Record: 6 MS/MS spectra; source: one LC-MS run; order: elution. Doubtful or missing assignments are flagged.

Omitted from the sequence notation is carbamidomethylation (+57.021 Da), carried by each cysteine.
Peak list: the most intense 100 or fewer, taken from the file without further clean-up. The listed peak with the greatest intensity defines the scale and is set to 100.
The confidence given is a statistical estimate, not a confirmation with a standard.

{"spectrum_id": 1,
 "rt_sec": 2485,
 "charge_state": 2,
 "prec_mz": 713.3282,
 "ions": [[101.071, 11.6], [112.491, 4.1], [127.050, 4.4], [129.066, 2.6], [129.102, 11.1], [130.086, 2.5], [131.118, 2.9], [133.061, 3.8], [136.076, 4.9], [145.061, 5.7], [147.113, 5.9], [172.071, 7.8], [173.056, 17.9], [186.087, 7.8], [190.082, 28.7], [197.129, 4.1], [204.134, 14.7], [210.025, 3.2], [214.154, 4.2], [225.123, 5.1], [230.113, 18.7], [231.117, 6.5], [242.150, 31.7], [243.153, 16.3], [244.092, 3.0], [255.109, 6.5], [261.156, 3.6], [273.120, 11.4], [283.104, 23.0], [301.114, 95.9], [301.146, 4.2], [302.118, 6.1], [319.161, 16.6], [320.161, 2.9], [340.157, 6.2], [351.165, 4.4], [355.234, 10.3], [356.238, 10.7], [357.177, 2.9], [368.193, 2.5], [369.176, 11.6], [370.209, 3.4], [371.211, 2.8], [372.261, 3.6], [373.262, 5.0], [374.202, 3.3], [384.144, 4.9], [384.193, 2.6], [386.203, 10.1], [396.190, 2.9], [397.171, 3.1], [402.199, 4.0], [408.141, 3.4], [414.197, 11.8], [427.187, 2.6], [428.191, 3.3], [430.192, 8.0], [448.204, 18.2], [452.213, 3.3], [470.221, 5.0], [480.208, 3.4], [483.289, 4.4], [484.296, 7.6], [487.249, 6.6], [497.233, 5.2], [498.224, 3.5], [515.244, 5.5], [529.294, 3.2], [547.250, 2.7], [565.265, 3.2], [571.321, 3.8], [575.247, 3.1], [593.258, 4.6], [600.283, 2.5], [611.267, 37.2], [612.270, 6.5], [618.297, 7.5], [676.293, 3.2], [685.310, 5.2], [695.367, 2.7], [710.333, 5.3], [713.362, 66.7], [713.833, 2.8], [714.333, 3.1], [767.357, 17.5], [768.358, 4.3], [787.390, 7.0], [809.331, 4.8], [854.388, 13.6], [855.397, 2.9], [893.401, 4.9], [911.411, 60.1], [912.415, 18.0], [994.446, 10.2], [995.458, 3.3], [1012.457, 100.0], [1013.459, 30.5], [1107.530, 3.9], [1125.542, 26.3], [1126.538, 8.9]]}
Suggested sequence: N(+0.98)GQITGSGVYEDGK
Confidence: 0.98
Protein match: Phosphatidylinositol-4-phosphate 5-kinase (PBR_2623, D8DYX8)
Protein's organism: Segatella baroniae
Stretches of unproven order: N1-G2
Assigned peaks:
- 101.071: immonium Q
- 129.102: y1-H2O
- 130.086: y1-NH3
- 136.076: immonium Y
- 145.061: a2
- 147.113: y1
- 173.056: b2
- 186.087: int. GQ
- 204.134: y2
- 214.154: int. QI-CO
- 242.150: int. QI
- 273.120: a3
- 283.104: b3-H2O
- 301.114: b3
- 301.146: y3-H2O
- 302.118: b3 13C
- 319.161: y3
- 320.161: int. GVY
- 386.203: a4
- 396.190: b4-H2O
- 397.171: b4-NH3
- 408.141: int. YED
- 414.197: b4
- 430.192: y4-H2O
- 448.204: y4
- 487.249: a5
- 497.233: b5-H2O
- 498.224: b5-NH3
- 515.244: b5
- 593.258: y5-H2O
- 611.267: y5
- 612.270: y5 13C
- 618.297: y12-H2O^2+
- 710.333: y6
- 767.357: y7
- 768.358: y7 13C
- 854.388: y8
- 855.397: y8 13C
- 893.401: y9-H2O
- 911.411: y9
- 912.415: y9 13C
- 994.446: y10-H2O
- 995.458: y10-H2O 13C
- 1012.457: y10
- 1013.459: y10 13C
- 1107.530: y11-H2O
- 1125.542: y11
- 1126.538: y11 13C

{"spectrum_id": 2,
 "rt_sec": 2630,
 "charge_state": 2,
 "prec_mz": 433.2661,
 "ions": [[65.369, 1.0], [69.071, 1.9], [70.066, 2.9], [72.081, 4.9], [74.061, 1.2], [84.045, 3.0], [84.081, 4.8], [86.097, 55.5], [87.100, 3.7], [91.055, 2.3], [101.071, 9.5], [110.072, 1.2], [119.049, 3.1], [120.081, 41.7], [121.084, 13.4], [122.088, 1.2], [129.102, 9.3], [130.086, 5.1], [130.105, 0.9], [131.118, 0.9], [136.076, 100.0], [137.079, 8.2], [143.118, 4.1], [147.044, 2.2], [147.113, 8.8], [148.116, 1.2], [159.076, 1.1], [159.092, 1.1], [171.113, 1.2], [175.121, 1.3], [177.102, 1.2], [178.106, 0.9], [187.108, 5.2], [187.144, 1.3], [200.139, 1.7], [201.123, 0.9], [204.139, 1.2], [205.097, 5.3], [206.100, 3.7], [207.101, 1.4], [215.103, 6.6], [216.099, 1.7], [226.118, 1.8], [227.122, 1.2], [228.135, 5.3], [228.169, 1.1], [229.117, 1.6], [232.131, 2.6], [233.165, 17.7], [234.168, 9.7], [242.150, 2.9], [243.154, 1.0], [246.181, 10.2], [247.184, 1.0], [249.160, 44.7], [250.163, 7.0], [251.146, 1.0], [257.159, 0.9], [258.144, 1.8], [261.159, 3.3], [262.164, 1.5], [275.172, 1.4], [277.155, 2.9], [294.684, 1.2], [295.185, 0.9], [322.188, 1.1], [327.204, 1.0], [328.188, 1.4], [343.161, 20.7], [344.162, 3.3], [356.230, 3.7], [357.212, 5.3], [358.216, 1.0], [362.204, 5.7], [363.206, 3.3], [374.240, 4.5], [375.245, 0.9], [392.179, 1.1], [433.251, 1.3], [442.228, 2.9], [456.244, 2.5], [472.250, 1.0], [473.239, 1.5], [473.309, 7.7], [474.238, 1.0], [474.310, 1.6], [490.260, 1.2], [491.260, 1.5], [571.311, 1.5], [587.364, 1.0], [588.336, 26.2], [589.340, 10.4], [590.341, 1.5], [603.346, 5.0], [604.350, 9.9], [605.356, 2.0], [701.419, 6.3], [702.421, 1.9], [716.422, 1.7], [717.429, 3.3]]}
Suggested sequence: not identified

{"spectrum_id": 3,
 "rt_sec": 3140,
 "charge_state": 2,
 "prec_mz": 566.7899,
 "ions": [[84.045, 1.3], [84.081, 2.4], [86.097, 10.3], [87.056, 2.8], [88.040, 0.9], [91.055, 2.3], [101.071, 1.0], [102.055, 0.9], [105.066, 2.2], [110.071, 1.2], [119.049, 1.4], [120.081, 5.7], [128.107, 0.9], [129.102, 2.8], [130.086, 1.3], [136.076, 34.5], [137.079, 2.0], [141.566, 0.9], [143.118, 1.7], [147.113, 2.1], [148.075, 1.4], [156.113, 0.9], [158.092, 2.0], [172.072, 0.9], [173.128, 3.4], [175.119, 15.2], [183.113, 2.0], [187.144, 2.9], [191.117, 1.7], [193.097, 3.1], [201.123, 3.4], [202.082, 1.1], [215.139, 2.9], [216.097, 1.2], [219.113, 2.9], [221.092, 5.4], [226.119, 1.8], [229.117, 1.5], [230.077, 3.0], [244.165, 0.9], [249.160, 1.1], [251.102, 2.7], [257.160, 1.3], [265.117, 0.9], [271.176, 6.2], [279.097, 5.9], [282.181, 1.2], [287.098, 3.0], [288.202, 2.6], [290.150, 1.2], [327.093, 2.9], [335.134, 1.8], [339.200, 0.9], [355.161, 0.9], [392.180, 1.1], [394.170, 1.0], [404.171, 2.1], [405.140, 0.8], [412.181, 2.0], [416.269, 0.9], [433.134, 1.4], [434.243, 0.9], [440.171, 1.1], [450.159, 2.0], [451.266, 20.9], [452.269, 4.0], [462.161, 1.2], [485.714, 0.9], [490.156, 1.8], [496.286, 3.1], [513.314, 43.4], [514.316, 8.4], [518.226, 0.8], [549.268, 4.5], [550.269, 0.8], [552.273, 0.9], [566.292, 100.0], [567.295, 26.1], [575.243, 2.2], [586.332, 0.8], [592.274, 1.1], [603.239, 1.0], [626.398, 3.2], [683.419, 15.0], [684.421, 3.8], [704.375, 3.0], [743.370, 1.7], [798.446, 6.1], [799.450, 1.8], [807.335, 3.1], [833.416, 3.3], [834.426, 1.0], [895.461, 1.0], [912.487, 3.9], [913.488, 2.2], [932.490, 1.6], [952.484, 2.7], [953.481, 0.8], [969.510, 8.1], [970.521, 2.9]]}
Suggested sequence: YGNN(+0.98)GLPQLR
Confidence: 0.99
Protein match: Outer membrane protein (PBR_0606, D8DZK0)
Protein's organism: Segatella baroniae
Stretches of unproven order: P7-Q8
Assigned peaks:
- 84.045: immonium Q-NH3
- 86.097: immonium L/I
- 87.056: immonium N
- 101.071: immonium Q
- 136.076: immonium Y
- 137.079: immonium Y 13C
- 158.092: y1-NH3
- 172.072: int. GN
- 175.119: y1
- 193.097: a2
- 202.082: int. NN(+0.98)-CO
- 221.092: b2
- 226.119: int. PQ
- 230.077: int. NN(+0.98)
- 271.176: y2-NH3
- 287.098: int. GNN(+0.98)
- 288.202: y2
- 335.134: b3
- 339.200: int. LPQ
- 433.134: b4-NH3
- 450.159: b4
- 490.156: b5-NH3
- 496.286: y4-NH3
- 513.314: y4
- 514.316: y4 13C
- 603.239: b6-NH3
- 626.398: y5
- 683.419: y6
- 684.421: y6 13C
- 798.446: y7
- 799.450: y7 13C
- 895.461: y8-NH3
- 912.487: y8
- 913.488: y8 13C
- 952.484: y9-NH3
- 953.481: y9-NH3 13C
- 969.510: y9
- 970.521: y9 13C

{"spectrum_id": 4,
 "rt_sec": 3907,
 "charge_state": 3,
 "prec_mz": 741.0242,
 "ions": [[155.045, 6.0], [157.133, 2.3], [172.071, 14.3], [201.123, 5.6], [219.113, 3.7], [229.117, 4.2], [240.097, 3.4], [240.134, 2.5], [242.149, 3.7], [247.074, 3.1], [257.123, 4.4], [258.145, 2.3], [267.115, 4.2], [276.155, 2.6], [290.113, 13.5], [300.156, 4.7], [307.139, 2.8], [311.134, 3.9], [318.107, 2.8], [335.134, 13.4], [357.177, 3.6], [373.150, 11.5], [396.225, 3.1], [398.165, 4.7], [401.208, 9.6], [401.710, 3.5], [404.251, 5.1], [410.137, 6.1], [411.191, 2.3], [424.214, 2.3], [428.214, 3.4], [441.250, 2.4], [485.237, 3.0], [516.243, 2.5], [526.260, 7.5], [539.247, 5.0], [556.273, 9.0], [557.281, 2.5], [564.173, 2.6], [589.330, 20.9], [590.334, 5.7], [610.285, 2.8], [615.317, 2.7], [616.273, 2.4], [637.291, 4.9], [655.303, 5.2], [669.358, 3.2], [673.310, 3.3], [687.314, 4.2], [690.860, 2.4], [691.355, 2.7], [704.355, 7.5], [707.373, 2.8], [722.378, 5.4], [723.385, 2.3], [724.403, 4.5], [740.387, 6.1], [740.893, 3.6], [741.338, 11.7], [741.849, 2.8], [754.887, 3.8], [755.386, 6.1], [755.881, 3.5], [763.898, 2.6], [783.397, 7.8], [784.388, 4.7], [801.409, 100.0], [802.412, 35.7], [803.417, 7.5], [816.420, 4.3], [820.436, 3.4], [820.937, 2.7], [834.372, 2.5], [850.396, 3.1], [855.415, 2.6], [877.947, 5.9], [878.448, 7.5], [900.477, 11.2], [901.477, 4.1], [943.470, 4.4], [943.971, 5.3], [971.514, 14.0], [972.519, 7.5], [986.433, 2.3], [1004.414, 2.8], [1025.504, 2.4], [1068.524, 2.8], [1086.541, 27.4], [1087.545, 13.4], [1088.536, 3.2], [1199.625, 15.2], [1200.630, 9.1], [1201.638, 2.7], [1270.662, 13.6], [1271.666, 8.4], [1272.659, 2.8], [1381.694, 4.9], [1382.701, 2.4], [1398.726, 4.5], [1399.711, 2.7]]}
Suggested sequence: GNYMDLQQAIDAVPDGQKEK as its M+1 isotope
Confidence: 0.99
Protein match: Transcriptional regulator, GntR family (PBR_1298, D8DTP7)
Protein's organism: Segatella baroniae
Stretches of unproven order: G1-N2, G16-Q17, E19-K20
Assigned peaks:
- 155.045: b2-NH3
- 172.071: b2
- 201.123: int. DL-CO
- 229.117: int. DL
- 242.149: int. LQ
- 247.074: int. MD
- 257.123: int. QQ
- 258.145: y2-H2O
- 276.155: y2
- 300.156: int. AID
- 307.139: a3
- 318.107: b3-NH3
- 335.134: b3
- 357.177: int. DLQ
- 398.165: int. PDGQ
- 401.208: y7^2+
- 401.710: y7^2+ 13C
- 404.251: y3
- 410.137: int. YMD
- 428.214: int. QAID
- 485.237: int. DLQQ
- 526.260: int. PDGQK
- 564.173: b5-NH3
- 589.330: y5
- 590.334: y5 13C
- 655.303: int. PDGQKE
- 690.860: y13-H2O^2+
- 691.355: y13-NH3^2+
- 704.355: y6
- 754.887: y14-H2O^2+
- 755.386: y14-NH3^2+
- 755.881: y14-NH3^2+ 13C
- 763.898: y14^2+
- 783.397: y7-H2O
- 784.388: y7-NH3
- 801.409: y7
- 802.412: y7 13C
- 803.417: y7 13C2
- 820.436: y15^2+
- 820.937: y15^2+ 13C
- 877.947: y16^2+
- 878.448: y16^2+ 13C
- 900.477: y8
- 901.477: y8 13C
- 943.470: y17^2+
- 943.971: y17^2+ 13C
- 971.514: y9
- 972.519: y9 13C
- 1004.414: b9-NH3
- 1068.524: y10-H2O
- 1086.541: y10
- 1087.545: y10 13C
- 1199.625: y11
- 1200.630: y11 13C
- 1201.638: y11 13C2
- 1270.662: y12
- 1271.666: y12 13C
- 1272.659: y12 13C2
- 1381.694: y13-NH3
- 1382.701: y13-NH3 13C
- 1398.726: y13

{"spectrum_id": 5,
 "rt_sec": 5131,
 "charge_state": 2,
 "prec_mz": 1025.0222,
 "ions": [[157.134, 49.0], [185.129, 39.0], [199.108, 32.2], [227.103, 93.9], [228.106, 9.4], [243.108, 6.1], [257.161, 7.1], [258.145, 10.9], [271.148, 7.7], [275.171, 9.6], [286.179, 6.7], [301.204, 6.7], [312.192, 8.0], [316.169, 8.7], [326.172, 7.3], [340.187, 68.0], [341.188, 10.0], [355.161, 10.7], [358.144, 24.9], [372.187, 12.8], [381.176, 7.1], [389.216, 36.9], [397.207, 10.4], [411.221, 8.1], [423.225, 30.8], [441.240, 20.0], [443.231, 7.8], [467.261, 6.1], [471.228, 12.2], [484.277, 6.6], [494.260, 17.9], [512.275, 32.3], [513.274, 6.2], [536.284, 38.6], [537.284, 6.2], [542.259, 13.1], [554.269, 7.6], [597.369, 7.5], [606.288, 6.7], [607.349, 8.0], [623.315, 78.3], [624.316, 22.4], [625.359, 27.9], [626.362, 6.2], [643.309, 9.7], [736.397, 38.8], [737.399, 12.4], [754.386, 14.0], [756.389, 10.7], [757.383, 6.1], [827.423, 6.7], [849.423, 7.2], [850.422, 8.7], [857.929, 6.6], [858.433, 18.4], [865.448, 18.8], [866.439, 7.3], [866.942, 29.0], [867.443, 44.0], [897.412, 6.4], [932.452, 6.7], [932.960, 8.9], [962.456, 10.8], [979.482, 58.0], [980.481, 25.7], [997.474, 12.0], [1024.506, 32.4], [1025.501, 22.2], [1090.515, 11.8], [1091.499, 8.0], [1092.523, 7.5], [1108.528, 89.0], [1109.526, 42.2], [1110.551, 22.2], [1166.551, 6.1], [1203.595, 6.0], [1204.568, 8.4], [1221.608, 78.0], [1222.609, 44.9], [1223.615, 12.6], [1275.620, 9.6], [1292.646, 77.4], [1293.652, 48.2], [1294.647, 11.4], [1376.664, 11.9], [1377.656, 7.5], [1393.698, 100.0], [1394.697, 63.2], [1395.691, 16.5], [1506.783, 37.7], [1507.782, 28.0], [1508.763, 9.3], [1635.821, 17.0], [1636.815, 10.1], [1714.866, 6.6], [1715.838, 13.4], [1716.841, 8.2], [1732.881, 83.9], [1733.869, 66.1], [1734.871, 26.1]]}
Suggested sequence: AIMPELTALENELSFNQK as its M+1 isotope
Confidence: 0.99
Protein match: Peptidyl-dipeptidase Dcp (dcp, D8DSV3)
Protein's organism: Segatella baroniae
Stretches of unproven order: A1-I2, Q17-K18
Assigned peaks:
- 157.134: a2
- 185.129: b2
- 199.108: int. PE-CO
- 227.103: int. PE
- 228.106: int. PE 13C
- 243.108: int. NQ
- 257.161: y2-H2O
- 258.145: y2-NH3
- 275.171: y2
- 286.179: int. LTA
- 316.169: b3
- 340.187: int. PEL
- 341.188: int. PEL 13C
- 358.144: int. MPE
- 372.187: y3-NH3
- 389.216: y3
- 471.228: int. IMPE
- 512.275: int. PELTA
- 513.274: int. PELTA 13C
- 536.284: y4
- 537.284: y4 13C
- 542.259: b5
- 606.288: y5-NH3
- 623.315: y5
- 624.316: y5 13C
- 625.359: int. PELTAL
- 626.362: int. PELTAL 13C
- 736.397: y6
- 737.399: y6 13C
- 756.389: b7
- 827.423: b8
- 857.929: y15-H2O^2+
- 858.433: y15-NH3^2+
- 865.448: y7
- 866.942: y15^2+
- 867.443: y15^2+ 13C
- 932.452: y16^2+
- 932.960: y16^2+ 13C
- 962.456: y8-NH3
- 979.482: y8
- 980.481: y8 13C
- 1090.515: y9-H2O
- 1091.499: y9-NH3
- 1108.528: y9
- 1109.526: y9 13C
- 1203.595: y10-H2O
- 1221.608: y10
- 1222.609: y10 13C
- 1223.615: y10 13C2
- 1275.620: y11-NH3
- 1292.646: y11
- 1293.652: y11 13C
- 1294.647: y11 13C2
- 1376.664: y12-NH3
- 1377.656: y12-NH3 13C
- 1393.698: y12
- 1394.697: y12 13C
- 1395.691: y12 13C2
- 1506.783: y13
- 1507.782: y13 13C
- 1635.821: y14
- 1636.815: y14 13C
- 1714.866: y15-H2O
- 1715.838: y15-NH3
- 1716.841: y15-NH3 13C
- 1732.881: y15

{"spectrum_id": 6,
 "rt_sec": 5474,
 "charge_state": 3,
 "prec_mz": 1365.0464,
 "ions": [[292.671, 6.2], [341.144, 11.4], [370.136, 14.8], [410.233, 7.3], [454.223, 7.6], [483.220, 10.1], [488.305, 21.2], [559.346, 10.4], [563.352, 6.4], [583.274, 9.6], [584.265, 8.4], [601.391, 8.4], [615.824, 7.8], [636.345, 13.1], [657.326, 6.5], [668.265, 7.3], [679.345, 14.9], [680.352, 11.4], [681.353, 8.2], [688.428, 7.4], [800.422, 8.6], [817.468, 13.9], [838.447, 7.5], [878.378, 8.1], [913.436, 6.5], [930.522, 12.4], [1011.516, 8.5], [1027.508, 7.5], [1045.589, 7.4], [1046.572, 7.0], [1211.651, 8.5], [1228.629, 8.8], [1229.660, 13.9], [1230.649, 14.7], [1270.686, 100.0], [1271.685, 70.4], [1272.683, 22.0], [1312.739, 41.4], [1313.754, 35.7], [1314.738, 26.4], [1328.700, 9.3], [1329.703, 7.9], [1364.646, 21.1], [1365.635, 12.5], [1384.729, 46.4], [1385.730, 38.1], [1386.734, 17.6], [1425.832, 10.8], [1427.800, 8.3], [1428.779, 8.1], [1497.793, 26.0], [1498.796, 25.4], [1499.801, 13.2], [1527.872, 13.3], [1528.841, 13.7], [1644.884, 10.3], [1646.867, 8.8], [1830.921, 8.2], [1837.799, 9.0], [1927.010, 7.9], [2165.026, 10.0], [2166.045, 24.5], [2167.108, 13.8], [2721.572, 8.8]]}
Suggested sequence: GVGTINGVASPLYVVDGVQVGYDANFLNPQDIESIEVLK as its M+3 isotope
Confidence: 0.50
Also possible: GVGTINGVASPLYVVDGVQVGYDAN(+0.98)FLNPQDIESIEVLK as its M+2 isotope 0.35
Either deamidation, or the instrument picked a heavier isotope.
Protein match: TonB-dependent receptor, plug (PBR_0911, D8DVB1)
Protein's organism: Segatella baroniae
Assigned peaks, assuming the first:
- 341.144: int. PQD
- 410.233: b5-H2O
- 488.305: y4
- 583.274: int. PQDIE
- 601.391: y5
- 688.428: y6
- 817.468: y7
- 838.447: b10-H2O
- 1045.589: y9
- 1211.651: b13-H2O
- 1229.660: b13
- 1270.686: y11
- 1271.685: y11 13C
- 1272.683: y11 13C2
- 1328.700: b14
- 1329.703: b14 13C
- 1384.729: y12
- 1385.730: y12 13C
- 1386.734: y12 13C2
- 1427.800: b15
- 1497.793: y13
- 1498.796: y13 13C
- 1499.801: y13 13C2
- 1644.884: y14
- 1927.010: y17-H2O

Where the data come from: Source organism: Segatella baroniae B14. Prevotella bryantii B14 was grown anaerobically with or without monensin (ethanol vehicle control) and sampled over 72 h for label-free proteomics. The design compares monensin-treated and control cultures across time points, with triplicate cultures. Sample details: strain: B14; material: cells; medium: M2-B. Peptides were generated by digestion with trypsin. Peptides were fragmented with HCD and the spectra were recorded on Q Exactive HF.